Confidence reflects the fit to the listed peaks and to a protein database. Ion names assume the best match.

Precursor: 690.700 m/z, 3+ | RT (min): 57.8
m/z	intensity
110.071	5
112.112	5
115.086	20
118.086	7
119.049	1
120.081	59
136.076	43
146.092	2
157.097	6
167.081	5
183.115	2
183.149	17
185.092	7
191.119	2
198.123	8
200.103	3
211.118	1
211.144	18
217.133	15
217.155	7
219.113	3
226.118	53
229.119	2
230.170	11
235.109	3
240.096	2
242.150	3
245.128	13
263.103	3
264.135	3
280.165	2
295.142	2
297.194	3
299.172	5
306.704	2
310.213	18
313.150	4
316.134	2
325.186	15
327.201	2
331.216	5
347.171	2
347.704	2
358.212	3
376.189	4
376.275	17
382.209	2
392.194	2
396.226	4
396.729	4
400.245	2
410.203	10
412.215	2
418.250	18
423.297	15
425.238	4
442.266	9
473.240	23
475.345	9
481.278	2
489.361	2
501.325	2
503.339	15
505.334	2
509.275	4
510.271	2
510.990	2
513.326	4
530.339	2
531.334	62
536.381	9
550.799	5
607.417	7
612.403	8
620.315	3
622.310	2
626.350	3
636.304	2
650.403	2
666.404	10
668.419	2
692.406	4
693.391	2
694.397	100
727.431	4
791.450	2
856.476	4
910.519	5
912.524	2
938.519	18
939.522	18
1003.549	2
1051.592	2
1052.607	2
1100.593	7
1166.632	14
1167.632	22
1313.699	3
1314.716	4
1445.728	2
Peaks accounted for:
- 694.397: b4
- 531.334: b3
- 120.081: immonium F
- 226.118: int(PQ)
- 136.076: immonium Y
- 473.240: int(PFLD)
- 418.250: b2
- 939.522: b6 iso1
- 938.519: b6
- 503.339: a3
- 217.133: int(PF-CO)
- 325.186: int(PQV)
- 1166.632: b8
- 245.128: int(PF)
- 230.170: cleaved tag
- 666.404: a4
- 410.203: int(PSPQ)
- 442.266: y4
- 198.123: int(PQ-CO)
- 185.092: int(PS)
- 118.086: y1
- 217.155: y2
- 157.097: int(PS-CO)
- 910.519: a6
- 167.081: int(PS-H2O)
- 331.216: b1
- 513.326: b3-H2O
- 425.238: y4-NH3
- 509.275: int(PSPQV)
- 313.150: int(SPQ)
- 376.189: int(FLD)
- 626.350: y6
- 263.103: int(DF)
- 358.212: int(PFL)
- 1313.699: b9
- 235.109: int(DF-CO)
- 791.450: b5
- 327.201: y3-H2O
- 316.134: int(MPS)
- 229.119: int(LD)
- 295.142: int(SPQ-H2O)
Matches:
* (tmt)-TSIYPFLDFMPSPQVV (near certain)
Modifications: a TMT 6/10/11-plex tag on the N-terminus
Matched intensity: 68%
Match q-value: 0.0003
From protein: Biotinidase (BTD, P43251)
Residues: 123-138
Protein's organism: Homo sapiens
Measured neutral mass: 2069.078 Da
Termini: one end was not made by the enzyme
Residues whose order the peaks leave open: L7-D8, P11-S12, P13-Q14

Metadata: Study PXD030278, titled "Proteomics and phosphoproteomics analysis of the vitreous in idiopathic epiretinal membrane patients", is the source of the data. This one is from Homo sapiens. The study characterizes the vitreous proteome and phosphoproteome of patients with idiopathic epiretinal membrane, compared with patients with idiopathic macular hole as controls, to find fibrosis-related biomarkers and therapeutic targets. Samples were TMT-labelled and pooled, with parallel reaction monitoring used for verification. Sample details: material: vitreous humor. Protease used: trypsin. MS instrument: Orbitrap Exploris 480 | fragmentation: HCD.